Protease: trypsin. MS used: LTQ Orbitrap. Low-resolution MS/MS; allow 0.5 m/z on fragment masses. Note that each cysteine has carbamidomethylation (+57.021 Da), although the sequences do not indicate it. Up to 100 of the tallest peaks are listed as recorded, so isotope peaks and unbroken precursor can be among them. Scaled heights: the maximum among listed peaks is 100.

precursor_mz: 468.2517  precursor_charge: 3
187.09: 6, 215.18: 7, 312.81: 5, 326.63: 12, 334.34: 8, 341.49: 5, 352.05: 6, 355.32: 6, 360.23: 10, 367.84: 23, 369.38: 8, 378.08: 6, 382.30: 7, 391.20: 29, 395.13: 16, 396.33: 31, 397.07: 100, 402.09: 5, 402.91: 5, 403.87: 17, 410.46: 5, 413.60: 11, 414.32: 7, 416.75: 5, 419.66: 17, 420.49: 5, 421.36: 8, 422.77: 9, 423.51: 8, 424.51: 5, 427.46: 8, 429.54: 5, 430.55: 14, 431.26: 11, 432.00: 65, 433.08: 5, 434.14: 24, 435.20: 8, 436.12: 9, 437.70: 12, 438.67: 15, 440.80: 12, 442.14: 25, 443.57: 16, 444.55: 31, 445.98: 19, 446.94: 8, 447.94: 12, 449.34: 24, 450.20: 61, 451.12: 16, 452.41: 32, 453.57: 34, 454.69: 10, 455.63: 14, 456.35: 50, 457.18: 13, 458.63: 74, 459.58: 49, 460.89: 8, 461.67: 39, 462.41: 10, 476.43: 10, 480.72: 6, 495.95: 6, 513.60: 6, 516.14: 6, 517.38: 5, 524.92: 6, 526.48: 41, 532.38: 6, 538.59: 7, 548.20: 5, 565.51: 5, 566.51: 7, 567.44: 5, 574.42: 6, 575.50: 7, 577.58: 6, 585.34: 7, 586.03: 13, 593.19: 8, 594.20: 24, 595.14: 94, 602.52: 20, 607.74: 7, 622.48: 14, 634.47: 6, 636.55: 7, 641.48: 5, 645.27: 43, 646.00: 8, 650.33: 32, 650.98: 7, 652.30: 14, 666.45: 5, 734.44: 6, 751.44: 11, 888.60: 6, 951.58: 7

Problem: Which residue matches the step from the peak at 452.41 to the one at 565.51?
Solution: Peak-to-peak difference 113.10; matches leucine or isoleucine (L/I), residue mass 113.08.

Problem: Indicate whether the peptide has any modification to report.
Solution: Yes, list a heavy SILAC label on K12.

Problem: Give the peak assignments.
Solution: 355.32: y3; 452.41: y4; 565.51: y5; 622.48: y6; 751.44: y7; 888.60: y8; 444.55: y8++; 526.48: y9++; 595.14: y10++; 397.07: y10+++; 645.27: y11++; 215.18: b2; 352.05: b3; 652.30: b5; 326.63: b5++; 419.66: b7++; 951.58: b8; 476.43: b8++; 524.92: b9++; 462.41: precursor-H2O+++

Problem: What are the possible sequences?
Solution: LTHYHEGLPTTK(+6.02), confident, 99%

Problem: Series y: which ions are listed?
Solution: y3, y4, y5, y6, y7, y8, y9, y10 and y11.